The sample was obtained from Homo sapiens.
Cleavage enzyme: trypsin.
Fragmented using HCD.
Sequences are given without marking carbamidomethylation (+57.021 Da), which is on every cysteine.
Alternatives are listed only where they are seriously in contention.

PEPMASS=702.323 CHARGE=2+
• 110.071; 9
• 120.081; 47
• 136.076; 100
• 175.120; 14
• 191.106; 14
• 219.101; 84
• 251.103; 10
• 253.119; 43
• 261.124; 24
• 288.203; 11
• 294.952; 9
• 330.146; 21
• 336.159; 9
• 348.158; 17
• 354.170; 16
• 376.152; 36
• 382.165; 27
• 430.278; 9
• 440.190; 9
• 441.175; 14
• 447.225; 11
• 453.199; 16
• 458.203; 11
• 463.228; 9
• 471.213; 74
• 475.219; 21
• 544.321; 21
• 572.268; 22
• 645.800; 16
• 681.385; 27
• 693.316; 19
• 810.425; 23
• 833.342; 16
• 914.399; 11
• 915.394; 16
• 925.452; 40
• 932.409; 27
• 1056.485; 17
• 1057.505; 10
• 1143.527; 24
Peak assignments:
y1 175.120
y2 288.203
y4 430.278
y5 544.321
y6 681.385
y7 810.425
y8 925.452
y8 2+ 463.228
y9 1056.485
y10 1143.527
y10 2+ 572.268
y11 2+ 645.800
b2 261.124
b3 348.158
b3-H2O 330.146
parent-H2O 2+ 693.316
immonium H 110.071
immonium F 120.081
Sequences that fit:
1. (ac)-AFSMDEHNAALR	99%
Calculated monoisotopic mass: 1402.6299 Da | Bond coverage: 10 of 11 | Species: Homo sapiens | Neutral mass: 1402.631 Da